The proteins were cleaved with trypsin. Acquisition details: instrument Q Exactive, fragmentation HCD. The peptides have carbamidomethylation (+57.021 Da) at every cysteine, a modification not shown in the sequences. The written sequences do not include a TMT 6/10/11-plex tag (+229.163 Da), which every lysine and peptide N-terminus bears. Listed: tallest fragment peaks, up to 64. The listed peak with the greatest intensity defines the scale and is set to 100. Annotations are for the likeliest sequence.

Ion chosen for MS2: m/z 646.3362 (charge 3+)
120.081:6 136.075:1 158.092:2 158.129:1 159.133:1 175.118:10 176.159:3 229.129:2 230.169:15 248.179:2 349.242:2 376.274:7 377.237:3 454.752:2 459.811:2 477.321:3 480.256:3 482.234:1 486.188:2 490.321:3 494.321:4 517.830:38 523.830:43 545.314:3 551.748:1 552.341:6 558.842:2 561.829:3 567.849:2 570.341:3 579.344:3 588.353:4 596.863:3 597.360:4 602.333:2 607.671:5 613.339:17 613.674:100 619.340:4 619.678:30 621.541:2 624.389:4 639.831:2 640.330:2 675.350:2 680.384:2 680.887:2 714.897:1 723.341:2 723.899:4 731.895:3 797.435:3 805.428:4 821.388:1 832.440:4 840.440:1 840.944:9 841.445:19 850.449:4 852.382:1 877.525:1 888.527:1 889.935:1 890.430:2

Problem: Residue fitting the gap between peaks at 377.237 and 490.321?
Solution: Gap 113.084: leucine or isoleucine (L/I), residue mass 113.084.

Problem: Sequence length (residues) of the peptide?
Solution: Number of residues: 12.

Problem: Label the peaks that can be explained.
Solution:
175.118 → y1
480.256 → y4
723.341 → y6
852.382 → y7
377.237 → b1
490.321 → b2
459.811 → b4++
158.092 → y1-NH3
229.129 → y2-NH3
639.831 → y9-H3PO4++
675.350 → y10-H3PO4++
731.895 → y11-H3PO4++
494.321 → b5-H3PO4++
558.842 → b6-H3PO4++
680.384 → b8-H3PO4++
723.899 → b9-H3PO4++
797.435 → b10-H3PO4++
349.242 → a1
613.674 → precursor-H3PO4+++
640.330 → precursor-H2O+++
120.081 → imm F
230.169 → whole tag
680.887 → b8-H3PO4++ isotope

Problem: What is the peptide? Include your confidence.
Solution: FLAKS[Phospho]ENESFAR 99%

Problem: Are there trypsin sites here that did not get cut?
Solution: After K4; 1 in total.

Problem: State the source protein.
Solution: Anti-sigma F factor (spoIIAB, Q97GQ9), residues 10 to 21.